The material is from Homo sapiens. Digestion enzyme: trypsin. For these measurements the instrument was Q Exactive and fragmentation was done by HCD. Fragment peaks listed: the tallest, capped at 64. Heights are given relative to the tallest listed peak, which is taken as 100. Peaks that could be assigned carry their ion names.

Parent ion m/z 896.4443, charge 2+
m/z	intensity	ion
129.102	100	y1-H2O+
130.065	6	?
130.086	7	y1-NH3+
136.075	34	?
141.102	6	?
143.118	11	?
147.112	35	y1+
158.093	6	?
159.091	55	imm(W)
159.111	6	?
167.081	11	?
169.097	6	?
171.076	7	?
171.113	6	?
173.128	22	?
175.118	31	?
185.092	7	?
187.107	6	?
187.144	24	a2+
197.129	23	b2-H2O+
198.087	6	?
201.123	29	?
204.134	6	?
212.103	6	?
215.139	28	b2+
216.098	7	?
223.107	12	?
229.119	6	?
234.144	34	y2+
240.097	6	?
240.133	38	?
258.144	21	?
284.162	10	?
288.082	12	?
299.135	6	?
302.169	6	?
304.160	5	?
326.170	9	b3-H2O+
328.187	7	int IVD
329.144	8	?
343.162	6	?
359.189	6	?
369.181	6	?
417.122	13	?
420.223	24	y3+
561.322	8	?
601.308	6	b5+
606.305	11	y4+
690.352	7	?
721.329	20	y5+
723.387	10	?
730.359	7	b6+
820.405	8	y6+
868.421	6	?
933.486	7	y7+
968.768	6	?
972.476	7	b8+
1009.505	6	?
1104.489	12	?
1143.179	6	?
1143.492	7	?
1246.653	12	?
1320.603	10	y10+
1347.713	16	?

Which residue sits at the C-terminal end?
K, lysine.

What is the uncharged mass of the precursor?
From (m/z − 1.00728) × 2 we get 1790.874 Da.

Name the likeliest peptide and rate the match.
LTEKEEEIVDWWSK (confident, 99%)

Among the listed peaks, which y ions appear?
y1, y2, y3, y4, y5, y6, y7 and y10.

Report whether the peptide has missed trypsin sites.
1, C-terminal to K4.

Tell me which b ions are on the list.
b2, b5, b6 and b8.